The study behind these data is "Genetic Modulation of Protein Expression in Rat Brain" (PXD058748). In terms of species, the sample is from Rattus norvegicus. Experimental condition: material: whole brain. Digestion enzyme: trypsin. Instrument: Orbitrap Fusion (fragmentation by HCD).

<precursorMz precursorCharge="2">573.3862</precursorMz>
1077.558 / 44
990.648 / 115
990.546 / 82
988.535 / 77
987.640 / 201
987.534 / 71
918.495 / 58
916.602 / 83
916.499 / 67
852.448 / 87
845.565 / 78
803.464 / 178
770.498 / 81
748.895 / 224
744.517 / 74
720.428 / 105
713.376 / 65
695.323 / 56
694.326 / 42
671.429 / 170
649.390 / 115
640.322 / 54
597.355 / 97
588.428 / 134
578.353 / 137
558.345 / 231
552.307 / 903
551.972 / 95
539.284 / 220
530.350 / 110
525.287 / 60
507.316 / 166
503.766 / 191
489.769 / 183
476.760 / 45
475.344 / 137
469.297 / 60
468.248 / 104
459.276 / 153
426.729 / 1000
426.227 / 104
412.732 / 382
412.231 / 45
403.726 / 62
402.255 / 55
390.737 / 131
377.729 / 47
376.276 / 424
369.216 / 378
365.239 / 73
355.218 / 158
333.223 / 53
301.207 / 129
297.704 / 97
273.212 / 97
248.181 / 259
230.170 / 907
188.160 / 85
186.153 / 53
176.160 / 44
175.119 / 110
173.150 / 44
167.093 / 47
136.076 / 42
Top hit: [TMT6plex]-ATGVIVK[TMT6plex]
Posterior probability: 99%
Mods: a TMT 6/10/11-plex tag on the N-terminus and a TMT 6/10/11-plex tag on K7 | Monoisotopic mass: 1144.7585 Da | Error: -0.6 ppm | Share of listed intensity explained: 28% | Bonds covered: 6 of 6 | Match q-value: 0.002 | Source protein: Multiple PDZ domain protein (Mpdz, O55164) | Residues: 277-283 | Species: Rattus norvegicus | Neutral mass: 1144.758 Da
Annotated peaks: 376.276 is y1 | 475.344 is y2 | 588.428 is y3 | 744.517 is y5 | 845.565 is y6 | 301.207 is b1 | 402.255 is b2 | 459.276 is b3 | 558.345 is b4 | 671.429 is b5 | 770.498 is b6 | 273.212 is a1 | 530.350 is a4 | 230.170 is whole tag